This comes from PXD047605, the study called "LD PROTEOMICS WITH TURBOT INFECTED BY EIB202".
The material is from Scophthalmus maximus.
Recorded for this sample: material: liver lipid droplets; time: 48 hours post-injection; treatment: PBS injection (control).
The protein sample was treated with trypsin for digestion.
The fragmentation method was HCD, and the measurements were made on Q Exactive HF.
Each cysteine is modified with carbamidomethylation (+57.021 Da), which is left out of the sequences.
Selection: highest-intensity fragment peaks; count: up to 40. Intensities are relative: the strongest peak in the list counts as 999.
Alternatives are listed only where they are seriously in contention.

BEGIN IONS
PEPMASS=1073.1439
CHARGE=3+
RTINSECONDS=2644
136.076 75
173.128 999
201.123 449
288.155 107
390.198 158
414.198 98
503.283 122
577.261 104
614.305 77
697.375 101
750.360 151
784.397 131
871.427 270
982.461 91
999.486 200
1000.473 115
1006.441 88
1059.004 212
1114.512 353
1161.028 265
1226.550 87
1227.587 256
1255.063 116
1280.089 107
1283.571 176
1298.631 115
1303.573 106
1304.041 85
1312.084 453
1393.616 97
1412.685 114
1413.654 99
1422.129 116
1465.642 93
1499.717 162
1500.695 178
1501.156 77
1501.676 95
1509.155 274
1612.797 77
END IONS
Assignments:
- 136.076: immonium Y
- 173.128: a2
- 201.123: b2
- 288.155: b3
- 390.198: y3
- 414.198: b5-H2O
- 503.283: y4
- 577.261: b6-H2O
- 614.305: y11++
- 750.360: y14++
- 784.397: y7
- 871.427: y8
- 982.461: y9-NH3
- 999.486: y9
- 1006.441: y31+++
- 1059.004: y21++
- 1114.512: y10
- 1161.028: y23++
- 1226.550: y24++
- 1227.587: y11
- 1255.063: y25++
- 1280.089: y27-CH4SO++
- 1283.571: y26++
- 1298.631: y12
- 1303.573: y27-NH3++
- 1312.084: y27++
- 1393.616: y28++
- 1412.685: y13
- 1422.129: y29++
- 1465.642: y30++
- 1499.717: y14
- 1509.155: y31++
- 1612.797: y15
Candidates, best first:
1. TVSSGYGGGMGM[Oxidation]GGGGFELSNALDQSSGHLNEK	95%
Precursor error: +0.3 ppm
Explained intensity: 89%
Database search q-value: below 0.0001
Neutral mass: 3216.410 Da